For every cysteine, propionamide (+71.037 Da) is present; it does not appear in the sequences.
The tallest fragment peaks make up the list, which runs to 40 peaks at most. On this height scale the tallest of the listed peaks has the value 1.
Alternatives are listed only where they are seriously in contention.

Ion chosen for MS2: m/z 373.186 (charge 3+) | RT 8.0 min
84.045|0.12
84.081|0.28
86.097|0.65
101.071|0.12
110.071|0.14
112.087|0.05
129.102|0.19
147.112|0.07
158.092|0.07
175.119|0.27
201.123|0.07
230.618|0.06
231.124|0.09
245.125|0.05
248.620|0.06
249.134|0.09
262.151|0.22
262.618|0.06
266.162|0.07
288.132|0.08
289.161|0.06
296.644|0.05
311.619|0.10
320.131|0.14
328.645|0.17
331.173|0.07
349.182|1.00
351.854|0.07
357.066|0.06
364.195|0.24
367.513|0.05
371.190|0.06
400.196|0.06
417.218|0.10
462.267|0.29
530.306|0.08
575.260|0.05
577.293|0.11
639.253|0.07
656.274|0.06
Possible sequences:
#1 KHM[+15.9949]QDLSSR (99%)
Formula: C44H76N16O16S
Monoisotopic mass: 1116.5346 Da
Cleavages seen: 6 of 8
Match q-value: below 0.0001
What each peak is: 84.045 is imm(Q-NH3); 84.081 is imm(K-NH3); 86.097 is imm(L/I); 101.071 is imm(Q); 110.071 is imm(H); 112.087 is imm(R-NH3); 158.092 is y1-NH3; 175.119 is y1; 201.123 is LS internal; 245.125 is y2-NH3; 249.134 is b2-NH3; 262.151 is y2; 262.618 is b4-NH3++; 266.162 is b2; 320.131 is b5-NH3++; 328.645 is b5++; 331.173 is y3-H2O; 349.182 is y3; 351.854 is precursor-CH4SO+++; 367.513 is precursor-NH3+++; 462.267 is y4; 577.293 is y5; 639.253 is b5-NH3

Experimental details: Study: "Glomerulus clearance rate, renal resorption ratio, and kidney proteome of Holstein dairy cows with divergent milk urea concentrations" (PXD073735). Material from Bos taurus was analysed. Conditions of this sample: strain: German Holstein; material: kidney cortex and medulla; medium: total mixed ration, 15% crude protein. The protease used was trypsin. Mass spectrometer: Q Exactive HF.